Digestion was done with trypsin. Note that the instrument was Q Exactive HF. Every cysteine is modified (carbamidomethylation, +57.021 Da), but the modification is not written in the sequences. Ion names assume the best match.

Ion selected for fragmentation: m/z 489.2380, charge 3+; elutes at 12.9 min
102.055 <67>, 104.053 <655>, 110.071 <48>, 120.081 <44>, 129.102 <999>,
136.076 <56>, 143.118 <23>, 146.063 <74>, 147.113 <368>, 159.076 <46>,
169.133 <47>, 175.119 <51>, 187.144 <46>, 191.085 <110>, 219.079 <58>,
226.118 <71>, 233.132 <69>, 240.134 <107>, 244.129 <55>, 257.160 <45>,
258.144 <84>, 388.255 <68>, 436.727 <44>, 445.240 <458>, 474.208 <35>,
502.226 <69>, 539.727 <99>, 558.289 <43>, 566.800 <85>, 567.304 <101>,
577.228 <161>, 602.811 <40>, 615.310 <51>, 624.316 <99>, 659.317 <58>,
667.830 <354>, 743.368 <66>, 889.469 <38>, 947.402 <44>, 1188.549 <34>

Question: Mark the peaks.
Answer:
147.113,y1
388.255,y3
889.469,y7
445.240,y7²⁺
566.800,y9²⁺
624.316,y10²⁺
667.830,y11²⁺
219.079,b2
577.228,b5
539.727,b9²⁺
129.102,y1-H2O
257.160,y2-H2O
258.144,y2-NH3
436.727,y7-NH3²⁺
558.289,y9-NH3²⁺
659.317,y11-NH3²⁺
191.085,a2
244.129,internal-DK
502.226,internal-DTRE
102.055,imm E
104.053,imm M
567.304,y9²⁺+i

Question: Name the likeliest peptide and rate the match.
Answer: MSDKDTREDIQK
Confidence in the match: secure, 99%